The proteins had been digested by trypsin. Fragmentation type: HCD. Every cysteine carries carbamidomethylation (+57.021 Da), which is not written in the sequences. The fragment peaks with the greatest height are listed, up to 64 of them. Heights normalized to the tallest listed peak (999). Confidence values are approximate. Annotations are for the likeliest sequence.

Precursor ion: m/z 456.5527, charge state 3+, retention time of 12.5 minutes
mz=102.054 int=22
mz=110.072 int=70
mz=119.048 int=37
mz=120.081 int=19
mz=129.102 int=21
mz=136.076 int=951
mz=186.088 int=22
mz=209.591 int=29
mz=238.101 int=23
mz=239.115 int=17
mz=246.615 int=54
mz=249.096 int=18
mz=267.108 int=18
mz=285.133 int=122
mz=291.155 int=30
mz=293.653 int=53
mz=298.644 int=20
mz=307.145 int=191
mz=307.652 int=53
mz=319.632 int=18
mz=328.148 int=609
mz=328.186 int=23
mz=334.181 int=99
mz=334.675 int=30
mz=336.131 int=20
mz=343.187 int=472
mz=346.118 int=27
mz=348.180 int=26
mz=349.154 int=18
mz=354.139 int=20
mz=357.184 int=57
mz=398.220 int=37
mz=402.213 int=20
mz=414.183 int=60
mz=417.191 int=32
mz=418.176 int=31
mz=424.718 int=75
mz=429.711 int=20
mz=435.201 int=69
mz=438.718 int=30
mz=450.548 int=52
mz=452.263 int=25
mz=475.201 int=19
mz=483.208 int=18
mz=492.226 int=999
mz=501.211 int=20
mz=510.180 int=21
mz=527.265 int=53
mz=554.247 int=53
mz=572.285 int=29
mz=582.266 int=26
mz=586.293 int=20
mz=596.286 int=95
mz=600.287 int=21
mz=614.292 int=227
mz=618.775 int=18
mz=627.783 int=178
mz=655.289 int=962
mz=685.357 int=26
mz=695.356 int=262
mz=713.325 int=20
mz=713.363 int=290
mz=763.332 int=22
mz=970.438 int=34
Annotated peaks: {"y2": 307.145, "y3": 435.201, "y4": 492.226, "y4 2+": 246.615, "y5": 655.289, "y5 2+": 328.148, "y8": 970.438, "y9 2+": 554.247, "y10 2+": 627.783, "b3": 398.220, "b4": 527.265, "b5": 614.292, "b5 2+": 307.652, "b6": 713.363, "b6 2+": 357.184, "b7 2+": 438.718, "y1-H2O": 129.102, "y3-H2O": 417.191, "y3-NH3": 418.176, "y3-NH3 2+": 209.591, "y4-NH3": 475.201, "y4-NH3 2+": 238.101, "y5-NH3 2+": 319.632, "y10-H2O 2+": 618.775, "b5-H2O": 596.286, "b5-H2O 2+": 298.644, "b6-H2O": 695.356, "b6-H2O 2+": 348.180, "b7-H2O 2+": 429.711, "parent-H2O 3+": 450.548, "int GQ": 186.088, "int HE-CO": 239.115, "int HE": 267.108, "int FH": 285.133, "int HES-H2O": 336.131, "int GQC": 346.118, "int YGQ": 349.154, "int HES": 354.139, "int FHES": 501.211, "immonium E": 102.054, "immonium H": 110.072, "immonium F": 120.081, "immonium Y": 136.076}
Plausible peptides:
- IFHESVYGQCK - firm, 99%
Formula: C61H90N16O18S
Calculated monoisotopic mass: 1366.6340 Da
Explained intensity: 84%
Backbone bonds with an ion: 9 of 10
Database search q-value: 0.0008
Order not fixed by the main ion series: C10-K11